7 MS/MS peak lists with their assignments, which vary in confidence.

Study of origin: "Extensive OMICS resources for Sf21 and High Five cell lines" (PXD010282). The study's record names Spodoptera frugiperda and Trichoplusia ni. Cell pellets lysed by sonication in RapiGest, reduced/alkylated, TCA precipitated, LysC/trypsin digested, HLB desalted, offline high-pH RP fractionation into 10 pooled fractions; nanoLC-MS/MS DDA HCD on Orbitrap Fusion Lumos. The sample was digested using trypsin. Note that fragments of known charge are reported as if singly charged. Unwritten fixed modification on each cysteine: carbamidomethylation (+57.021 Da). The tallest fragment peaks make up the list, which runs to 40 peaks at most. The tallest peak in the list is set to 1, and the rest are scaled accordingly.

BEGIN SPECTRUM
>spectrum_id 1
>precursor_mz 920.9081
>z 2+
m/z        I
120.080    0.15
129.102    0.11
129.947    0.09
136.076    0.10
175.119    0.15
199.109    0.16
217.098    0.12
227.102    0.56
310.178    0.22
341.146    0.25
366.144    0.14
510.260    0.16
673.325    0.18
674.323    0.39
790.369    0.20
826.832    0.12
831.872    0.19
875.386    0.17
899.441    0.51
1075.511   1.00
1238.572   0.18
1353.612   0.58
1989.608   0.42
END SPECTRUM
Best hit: FDPENYSIW[+15.9949]YAEYK
Assignment confidence: tentative, 40%
Ions assigned:
* 120.08 = F immonium
* 129.10 = y1-H2O
* 136.08 = Y immonium
* 310.18 = y2
* 341.15 = int(PEN)
* 510.26 = y4
* 673.33 = y5
* 875.39 = y6
* 1075.51 = y8
* 1238.57 = y9

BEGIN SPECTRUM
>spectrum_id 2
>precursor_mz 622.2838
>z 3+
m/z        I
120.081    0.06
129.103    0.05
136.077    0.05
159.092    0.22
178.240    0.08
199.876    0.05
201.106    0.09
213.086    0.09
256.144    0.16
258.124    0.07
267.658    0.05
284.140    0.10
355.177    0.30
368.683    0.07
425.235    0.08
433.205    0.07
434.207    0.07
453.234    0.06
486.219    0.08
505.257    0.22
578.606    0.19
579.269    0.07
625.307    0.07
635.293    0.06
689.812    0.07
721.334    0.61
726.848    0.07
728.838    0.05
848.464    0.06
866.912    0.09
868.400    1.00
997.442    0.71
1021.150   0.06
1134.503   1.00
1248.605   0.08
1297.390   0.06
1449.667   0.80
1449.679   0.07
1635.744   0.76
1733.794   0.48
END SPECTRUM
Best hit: MPWAMLHEFSEAVCR as its M+1 isotope
Assignment confidence: confident, 99%
Mods: only the fixed ones | Molecular formula: C82H122N22O22S3 | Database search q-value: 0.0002 | Order not fixed by the main ion series: M1-P2, M5-L6, S10-E11, A12-R15
Ions assigned:
* 120.08 = F immonium
* 159.09 = W immonium
* 201.11 = a2
* 256.14 = int(PW-CO)
* 258.12 = int(WA)
* 284.14 = int(PW)
* 355.18 = int(PWA)
* 434.21 = b7++
* 486.22 = b4
* 505.26 = y4
* 689.81 = y11++
* 721.33 = y6
* 868.40 = y7
* 997.44 = y8
* 1134.50 = y9
* 1449.67 = y12
* 1635.74 = y13

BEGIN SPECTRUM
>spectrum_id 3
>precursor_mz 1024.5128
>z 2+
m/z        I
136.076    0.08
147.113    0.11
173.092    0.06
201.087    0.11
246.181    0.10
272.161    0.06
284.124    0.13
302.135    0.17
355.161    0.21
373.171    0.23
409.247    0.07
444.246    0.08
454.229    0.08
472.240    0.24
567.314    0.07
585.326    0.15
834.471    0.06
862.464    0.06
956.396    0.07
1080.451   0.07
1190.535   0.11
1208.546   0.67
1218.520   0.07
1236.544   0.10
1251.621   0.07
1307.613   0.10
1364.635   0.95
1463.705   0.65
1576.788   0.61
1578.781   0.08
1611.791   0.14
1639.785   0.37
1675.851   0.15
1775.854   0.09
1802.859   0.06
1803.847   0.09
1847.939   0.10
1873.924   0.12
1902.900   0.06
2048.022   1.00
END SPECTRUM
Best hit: AETAVLVGVPYEASTEYVK, carrying a sodium ion in place of a proton (+21.982 Da) at an undetermined site
Assignment confidence: fairly confident, 90%
Ions assigned:
* 136.08 = Y immonium
* 147.11 = y1
* 173.09 = a2
* 201.09 = b2
* 246.18 = y2
* 272.16 = int(TAV)
* 284.12 = b3-H2O
* 302.14 = b3
* 355.16 = b4-H2O
* 373.17 = b4
* 409.25 = y3
* 444.25 = a5
* 454.23 = b5-H2O
* 472.24 = b5
* 567.31 = b6-H2O
* 585.33 = b6
* 1190.54 = y10-H2O
* 1208.55 = y10
* 1251.62 = b12
* 1307.61 = y11
* 1364.64 = y12
* 1463.71 = y13
* 1576.79 = y14
* 1611.79 = a16
* 1639.79 = b16
* 1675.85 = y15
* 1802.86 = b17
* 1847.94 = y17
* 2048.02 = precursor

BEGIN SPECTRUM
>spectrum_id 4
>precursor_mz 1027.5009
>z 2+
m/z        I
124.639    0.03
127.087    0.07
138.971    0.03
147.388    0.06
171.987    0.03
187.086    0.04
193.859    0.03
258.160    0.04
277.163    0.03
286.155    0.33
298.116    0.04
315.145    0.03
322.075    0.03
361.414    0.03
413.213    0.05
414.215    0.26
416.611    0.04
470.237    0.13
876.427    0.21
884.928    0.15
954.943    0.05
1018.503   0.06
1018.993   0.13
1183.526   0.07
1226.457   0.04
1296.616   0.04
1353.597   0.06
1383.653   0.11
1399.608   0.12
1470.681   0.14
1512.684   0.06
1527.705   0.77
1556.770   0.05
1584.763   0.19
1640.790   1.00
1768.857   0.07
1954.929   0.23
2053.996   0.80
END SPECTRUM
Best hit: VWQLGSSISNFTLEGHEK and a sodium ion in place of a proton (+21.982 Da), position not fixed by the fragments
Assignment confidence: fairly confident, 90%
Ions assigned:
* 258.16 = a2
* 286.16 = b2
* 315.15 = int(WQ)
* 413.21 = y3
* 414.22 = b3
* 470.24 = y4
* 876.43 = y16-NH3++
* 884.93 = y16++
* 1018.50 = precursor-H2O++
* 1018.99 = precursor-NH3++
* 1183.53 = y10
* 1296.62 = y11
* 1383.65 = y12
* 1470.68 = y13
* 1527.71 = y14
* 1556.77 = a14
* 1584.76 = b14
* 1640.79 = y15
* 1768.86 = y16
* 1954.93 = y17
* 2054.00 = precursor

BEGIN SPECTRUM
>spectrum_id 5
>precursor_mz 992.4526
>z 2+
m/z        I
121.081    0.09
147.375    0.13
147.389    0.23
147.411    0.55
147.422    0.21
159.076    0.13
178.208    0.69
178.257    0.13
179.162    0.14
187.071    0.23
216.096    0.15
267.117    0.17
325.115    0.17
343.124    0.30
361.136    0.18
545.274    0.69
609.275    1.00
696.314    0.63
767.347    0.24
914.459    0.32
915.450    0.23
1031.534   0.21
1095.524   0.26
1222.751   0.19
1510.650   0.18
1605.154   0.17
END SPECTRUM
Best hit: DASSIDEGISQLASPMM[+15.9949]SK as its M+1 isotope
Assignment confidence: tentative, 45%
Alternatives: DASSIDEGISQLASPM[+15.9949]MSK as its M+1 isotope - tentative, 40%
Same sequence; the site is what is uncertain.
From protein: Nesprin-1-like isoform X1 (LOC113497210, A0A7E5VVT2)
Ions assigned, taking the likeliest candidate:
* 159.08 = a2
* 187.07 = b2
* 343.12 = b4-H2O
* 361.14 = b4
* 545.27 = y5-CH4SO
* 609.28 = y5
* 696.31 = y6
* 767.35 = y7
* 1095.52 = y10

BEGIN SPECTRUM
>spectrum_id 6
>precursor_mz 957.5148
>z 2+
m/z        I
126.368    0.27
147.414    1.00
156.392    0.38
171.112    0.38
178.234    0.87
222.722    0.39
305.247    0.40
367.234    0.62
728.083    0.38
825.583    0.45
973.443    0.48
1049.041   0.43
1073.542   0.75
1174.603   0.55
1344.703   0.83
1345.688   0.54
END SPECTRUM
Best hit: VAVAEVAVTADIAEDQALK as its M+1 isotope
Assignment confidence: tentative, 60%
Ions assigned:
* 171.11 = b2
* 1073.54 = y10
* 1174.60 = y11
* 1344.70 = y13

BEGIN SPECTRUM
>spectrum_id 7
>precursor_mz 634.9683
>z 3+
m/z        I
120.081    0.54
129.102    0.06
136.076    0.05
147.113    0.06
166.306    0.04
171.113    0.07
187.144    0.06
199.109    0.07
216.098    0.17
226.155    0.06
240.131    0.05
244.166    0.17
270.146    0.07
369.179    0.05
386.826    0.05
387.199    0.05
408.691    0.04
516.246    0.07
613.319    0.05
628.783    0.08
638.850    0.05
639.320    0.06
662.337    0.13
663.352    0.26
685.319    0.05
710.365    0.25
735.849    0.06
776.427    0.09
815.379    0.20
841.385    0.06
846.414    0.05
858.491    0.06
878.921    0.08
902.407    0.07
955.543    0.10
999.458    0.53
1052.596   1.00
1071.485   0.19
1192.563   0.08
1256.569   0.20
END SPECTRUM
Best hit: FN[+0.9840]GLTIGQDEVDYM[+15.9949]RK
Assignment confidence: leaning, 75%
Ions assigned:
* 120.08 = F immonium
* 129.10 = y1-H2O
* 136.08 = Y immonium
* 147.11 = y1
* 516.25 = b5-H2O
* 613.32 = y4
* 628.78 = y10++
* 685.32 = y11++
* 735.85 = y12++
* 815.38 = b8-NH3
* 1071.49 = y8
* 1192.56 = y10-CH4SO
* 1256.57 = y10